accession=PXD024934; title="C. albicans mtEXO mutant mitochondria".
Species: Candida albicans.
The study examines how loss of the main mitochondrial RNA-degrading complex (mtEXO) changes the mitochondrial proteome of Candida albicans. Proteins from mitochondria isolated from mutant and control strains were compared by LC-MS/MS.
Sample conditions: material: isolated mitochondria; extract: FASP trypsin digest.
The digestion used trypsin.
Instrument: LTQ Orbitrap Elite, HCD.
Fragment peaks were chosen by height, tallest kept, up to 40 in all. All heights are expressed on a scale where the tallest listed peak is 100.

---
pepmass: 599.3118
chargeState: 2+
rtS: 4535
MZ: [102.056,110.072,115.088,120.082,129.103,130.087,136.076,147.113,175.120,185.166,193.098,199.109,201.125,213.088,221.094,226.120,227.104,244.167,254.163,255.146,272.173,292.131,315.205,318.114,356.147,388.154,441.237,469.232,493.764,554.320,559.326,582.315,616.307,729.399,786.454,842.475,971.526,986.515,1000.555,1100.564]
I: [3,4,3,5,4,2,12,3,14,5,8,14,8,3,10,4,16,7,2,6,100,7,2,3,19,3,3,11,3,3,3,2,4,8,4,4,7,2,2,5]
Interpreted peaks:
175.120,y1 +R
272.173,y2 +P
616.307,y5 +QTD
729.399,y6 +L
842.475,y7 +L
971.526,y8 +E
1100.564,y9 +E
227.104,b2 +PE
356.147,b3 +E
469.232,b4 +L
582.315,b5 +L
254.163,y2-H2O
255.146,y2-NH3
199.109,a2
441.237,a4
554.320,a5
213.088,int DP
102.056,imm. E
Possible identities:
* PEELLQTDPR	high, 99%
Calculated mass: 1196.6037 Da
Mass error: +4.4 ppm